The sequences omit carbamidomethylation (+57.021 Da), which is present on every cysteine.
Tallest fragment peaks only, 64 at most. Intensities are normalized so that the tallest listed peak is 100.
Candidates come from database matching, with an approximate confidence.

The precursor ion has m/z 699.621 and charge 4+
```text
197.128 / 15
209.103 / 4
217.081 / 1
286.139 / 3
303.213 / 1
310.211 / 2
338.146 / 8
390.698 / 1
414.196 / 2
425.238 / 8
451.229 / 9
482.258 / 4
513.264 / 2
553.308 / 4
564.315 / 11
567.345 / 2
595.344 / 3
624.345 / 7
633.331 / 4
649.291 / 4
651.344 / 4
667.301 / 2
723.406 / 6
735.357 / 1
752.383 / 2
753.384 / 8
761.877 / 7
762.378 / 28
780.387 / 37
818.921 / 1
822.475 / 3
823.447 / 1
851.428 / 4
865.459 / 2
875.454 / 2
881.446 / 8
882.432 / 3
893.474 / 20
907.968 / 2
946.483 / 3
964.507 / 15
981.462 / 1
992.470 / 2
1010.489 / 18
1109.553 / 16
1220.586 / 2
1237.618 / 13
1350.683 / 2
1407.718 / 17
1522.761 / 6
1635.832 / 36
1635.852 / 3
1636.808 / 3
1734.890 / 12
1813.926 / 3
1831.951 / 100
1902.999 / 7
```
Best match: AHEILSELAPVIDGLQVEQEASYRK (prob. 98%)
Chemical formula: C123H199N33O41; Explained intensity: 90%; Bonds covered: 20 of 24; Source protein: BAR domain-containing protein (SMACR_12585, A0A8S9A0N5); Residues: 290-314; Observed mass: 2794.455 Da; Order not shown by the fragments: A1-H2, G14-L15, S22-Y23, R24-K25
Ions assigned: y2 303.213 | y4 553.308 | y5 624.345 | y6 753.384 | y7 881.446 | y8 1010.489 | y9 1109.553 | y10 1237.618 | y12 1407.718 | y13++ 761.877 | y14 1635.832 | y15 1734.890 | y16 1831.951 | y17 1902.999 | b2 209.103 | b3 338.146 | b4 451.229 | b5 564.315 | b6 651.344 | b7 780.387 | b7++ 390.698 | b8 893.474 | b9 964.507 | y8-H2O 992.470 | y10-NH3 1220.586 | y16-H2O 1813.926 | y16-NH3++ 907.968 | b6-H2O 633.331 | b7-H2O 762.378 | b8-H2O 875.454 | int(PV) 197.128 | int(SE) 217.081 | int(IDG) 286.139 | int(PVI) 310.211 | int(DGLQ) 414.196 | int(PVID) 425.238 | int(PVIDG) 482.258 | int(PVIDGL) 595.344

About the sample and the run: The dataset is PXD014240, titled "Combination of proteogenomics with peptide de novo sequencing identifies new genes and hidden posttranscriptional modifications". Sample origin: Sordaria macrospora. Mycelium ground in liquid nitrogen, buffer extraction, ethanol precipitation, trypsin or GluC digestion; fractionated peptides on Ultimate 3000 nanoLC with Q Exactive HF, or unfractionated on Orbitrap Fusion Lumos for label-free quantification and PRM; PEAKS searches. Experimental condition: strain: R19027 (wild type); genotype: wild type; genome: PRJNA391581; material: mycelium; time: 7 days; medium: BMM liquid medium; method: trypsin digestion, pH 8. For digestion, trypsin was used.